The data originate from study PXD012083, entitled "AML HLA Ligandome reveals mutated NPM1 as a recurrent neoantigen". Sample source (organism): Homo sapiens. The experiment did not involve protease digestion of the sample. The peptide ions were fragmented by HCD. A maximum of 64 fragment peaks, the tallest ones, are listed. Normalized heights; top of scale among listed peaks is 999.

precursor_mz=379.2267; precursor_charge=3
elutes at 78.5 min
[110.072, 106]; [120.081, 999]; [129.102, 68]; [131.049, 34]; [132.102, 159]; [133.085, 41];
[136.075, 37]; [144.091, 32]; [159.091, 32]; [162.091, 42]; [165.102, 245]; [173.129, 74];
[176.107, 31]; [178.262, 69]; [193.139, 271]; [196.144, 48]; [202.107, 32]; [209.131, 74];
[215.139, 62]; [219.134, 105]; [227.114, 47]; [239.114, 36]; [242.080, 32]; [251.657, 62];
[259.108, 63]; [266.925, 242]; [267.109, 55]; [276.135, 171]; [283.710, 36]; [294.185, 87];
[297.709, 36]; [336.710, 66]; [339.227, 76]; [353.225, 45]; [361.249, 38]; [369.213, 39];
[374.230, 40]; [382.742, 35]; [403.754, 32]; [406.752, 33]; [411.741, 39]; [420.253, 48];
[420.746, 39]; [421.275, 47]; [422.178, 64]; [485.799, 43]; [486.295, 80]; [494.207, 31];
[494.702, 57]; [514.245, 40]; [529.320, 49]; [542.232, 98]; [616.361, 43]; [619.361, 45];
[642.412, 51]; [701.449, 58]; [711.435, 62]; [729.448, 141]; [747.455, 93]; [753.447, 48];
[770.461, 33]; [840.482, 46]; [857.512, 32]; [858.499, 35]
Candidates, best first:
#1 FQIKRLMSL (confidence 0.99)
Modifications: none | Formula: C52H90N14O12S | Theoretical neutral mass: 1134.6583 Da | Error: -0.1 ppm | Explained intensity: 36% | Cleavages seen: 5 of 8 | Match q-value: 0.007 | Protein match: Ubiquitin-protein ligase E3C (UBE3C, Q15386) | Position in protein: 142-150 | Stretches of unproven order: F1-Q2, R5-M7
Marked peaks: 120.081: immonium F, 132.102: y1, 219.134: y2, 259.108: b2-NH3, 276.135: b2, 374.230: y6 2+, 485.799: y8-H2O 2+, 619.361: y5, 729.448: y6-H2O, 747.455: y6